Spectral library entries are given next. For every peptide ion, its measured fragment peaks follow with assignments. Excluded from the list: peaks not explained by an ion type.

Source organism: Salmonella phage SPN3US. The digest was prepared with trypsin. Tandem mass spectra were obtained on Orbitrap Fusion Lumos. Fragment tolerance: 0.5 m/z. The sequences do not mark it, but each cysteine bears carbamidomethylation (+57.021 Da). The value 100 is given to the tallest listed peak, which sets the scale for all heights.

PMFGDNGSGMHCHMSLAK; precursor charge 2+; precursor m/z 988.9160
<pre>
peak 110.04 / 18.8 [H immonium]
peak 120.12 / 11.8 [F immonium]
peak 129.06 / 26.6 [y1-H2O]
peak 147.18 / 17.5 [y1]
peak 201.08 / 89.8 [a2]
peak 218.20 / 36.0 [y2]
peak 229.06 / 100.0 [b2]
peak 331.29 / 25.2 [y3]
peak 376.20 / 32.2 [b3]
peak 418.27 / 50.9 [y4]
peak 433.16 / 14.2 [b4]
peak 548.22 / 41.3 [b5]
peak 662.41 / 11.4 [b6]
peak 686.28 / 17.1 [y6]
peak 715.35 / 36.7 [y13^2]
peak 801.30 / 27.1 [y15^2]
peak 823.74 / 41.7 [b15^2]
peak 846.33 / 41.1 [y7]
peak 874.99 / 57.3 [y16^2]
peak 940.35 / 17.8 [y17^2]
peak 979.97 / 95.2 [prec-H2O^2]
peak 983.43 / 28.4 [y8]
peak 1171.47 / 16.3 [y10]
peak 1315.51 / 14.5 [y12]
</pre>
ID confidence: firm, 99%

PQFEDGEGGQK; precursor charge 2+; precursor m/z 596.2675
<pre>
peak 198.49 / 35.8 [a2]
peak 226.47 / 100.0 [b2]
peak 275.48 / 6.1 [y2]
peak 332.45 / 11.8 [y3]
peak 372.42 / 6.8 [y4-NH3]
peak 373.42 / 19.7 [b3]
peak 389.45 / 38.8 [y4]
peak 474.43 / 3.6 [a4]
peak 485.39 / 3.7 [b4-NH3]
peak 502.38 / 12.5 [b4]
peak 518.42 / 8.9 [y5]
peak 538.97 / 25.3 [y10-H2O^2]
peak 558.42 / 4.1 [y6-NH3]
peak 575.41 / 57.1 [y6]
peak 600.36 / 3.1 [b5-NH3]
peak 617.35 / 6.5 [b5]
peak 672.36 / 6.6 [y7-H2O]
peak 673.33 / 9.5 [y7-NH3]
peak 690.34 / 65.2 [y7]
peak 691.29 / 5.8 [y7 M+1]
peak 801.37 / 14.3 [y8-H2O]
peak 802.33 / 5.8 [y8-H2O M+1]
peak 819.39 / 31.7 [y8]
peak 820.34 / 5.9 [y8 M+1]
peak 966.38 / 80.2 [y9]
peak 967.33 / 8.5 [y9 M+1]
peak 1094.38 / 11.4 [y10]
</pre>
ID confidence: firm, 99%